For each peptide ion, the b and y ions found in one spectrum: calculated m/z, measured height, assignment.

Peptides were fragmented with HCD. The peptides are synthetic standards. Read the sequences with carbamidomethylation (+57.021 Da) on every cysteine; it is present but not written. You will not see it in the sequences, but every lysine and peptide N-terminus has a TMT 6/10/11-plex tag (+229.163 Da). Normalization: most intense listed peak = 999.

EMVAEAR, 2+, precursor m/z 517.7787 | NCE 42
175.119 779 y1+
246.156 999 y2+
359.213 320 b1+
446.236 60 y4+
490.253 420 b2+
545.304 60 y5+
589.322 470 b3+
660.359 480 b4+
676.345 180 y6+
789.401 340 b5+

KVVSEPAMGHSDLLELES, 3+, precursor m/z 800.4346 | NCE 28
235.092 111 y2+
343.752 111 b2++
348.177 222 y3+
393.286 222 b3++
501.323 666 b5++
585.368 333 b7++
590.303 111 y5+
650.889 333 b8++
679.399 444 b9++
747.929 555 b10++
791.445 333 b11++
848.958 888 b12++
905.500 777 b13++
962.042 555 b14++
1026.564 999 b15++
1083.106 222 b16++

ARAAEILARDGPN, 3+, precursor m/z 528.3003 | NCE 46
133.061 100 y1+
229.158 490 b2++
230.114 509 y2+
264.676 70 b3++
287.135 110 y3+
300.195 100 b4++
301.207 140 b1+
364.716 999 b5++
402.162 30 y4+
421.258 579 b6++
457.308 450 b2+
477.800 739 b7++
513.319 390 b8++
558.263 60 y5+
591.369 40 b9++
599.383 70 b4+
629.300 270 y6+
648.883 30 b10++
728.425 200 b5+
742.384 240 y7+
841.509 130 b6+
855.468 100 y8+
954.593 50 b7+
984.511 30 y9+
1025.630 30 b8+
1055.548 30 y10+

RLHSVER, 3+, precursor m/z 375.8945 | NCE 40
175.119 999 y1+
193.639 210 b1++
304.162 150 y2+
314.164 80 y5++
318.711 110 b3++
362.227 90 b4++
386.271 70 b1+
403.230 200 y3+
411.761 10 b5++
490.262 699 y4+
627.321 170 y5+
740.405 110 y6+

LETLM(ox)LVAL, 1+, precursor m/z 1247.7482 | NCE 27
343.254 50 b1+
472.297 120 b2+
573.345 110 b3+
686.429 260 b4+
833.464 270 b5+
946.548 470 b6+
1045.616 999 b7+
1116.654 509 b8+

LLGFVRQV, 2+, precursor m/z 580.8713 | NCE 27
246.145 130 y2+
343.254 509 b1+
456.338 320 b2+
458.303 999 b6++
513.360 110 b3+
522.332 340 b7++
660.428 250 b4+
705.404 320 y6+
759.497 230 b5+
818.488 380 y7+

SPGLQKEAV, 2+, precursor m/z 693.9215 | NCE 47
118.086 30 y1+
317.202 999 b1+
414.255 50 b2+
471.276 320 b3+
535.342 90 b6++
584.361 240 b4+
599.863 90 b7++
675.424 280 y4+
712.419 210 b5+
803.482 140 y5+
916.567 80 y6+
973.588 90 y7+
1070.641 250 y8+